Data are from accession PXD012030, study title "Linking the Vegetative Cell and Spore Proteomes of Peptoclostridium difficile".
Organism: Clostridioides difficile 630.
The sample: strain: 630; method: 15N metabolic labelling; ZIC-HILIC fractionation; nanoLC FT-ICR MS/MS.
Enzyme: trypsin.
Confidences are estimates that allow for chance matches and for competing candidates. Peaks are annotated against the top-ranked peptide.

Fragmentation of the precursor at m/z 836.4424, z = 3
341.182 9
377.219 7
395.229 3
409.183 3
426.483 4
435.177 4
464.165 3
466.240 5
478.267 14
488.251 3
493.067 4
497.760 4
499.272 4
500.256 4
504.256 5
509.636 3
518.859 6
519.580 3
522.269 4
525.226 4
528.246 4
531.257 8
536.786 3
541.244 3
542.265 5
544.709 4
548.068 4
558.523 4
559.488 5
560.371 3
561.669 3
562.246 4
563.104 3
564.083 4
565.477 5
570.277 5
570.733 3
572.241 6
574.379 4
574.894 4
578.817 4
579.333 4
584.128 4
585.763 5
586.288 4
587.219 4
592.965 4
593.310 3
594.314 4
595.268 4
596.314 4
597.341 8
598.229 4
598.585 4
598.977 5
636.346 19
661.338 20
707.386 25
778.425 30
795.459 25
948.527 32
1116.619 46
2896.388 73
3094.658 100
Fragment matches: 466.240 y4, 578.817 y13-17^2, 579.333 y5, 636.346 y6, 707.386 y7, 778.425 y8, 948.527 y10, 1116.619 y12
Assignment: MENVYDLVIIGSGPAGLAAGLYGAR [0.90]
Formula: C112H179N29O34S | Intensity explained: 27% | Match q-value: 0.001 | Protein: Thioredoxin reductase (trxB3, Q185M7) | Residues: 1-25 | Residues the ladder does not order: M1-G13, P14-A15, G16-L17, Y22-R25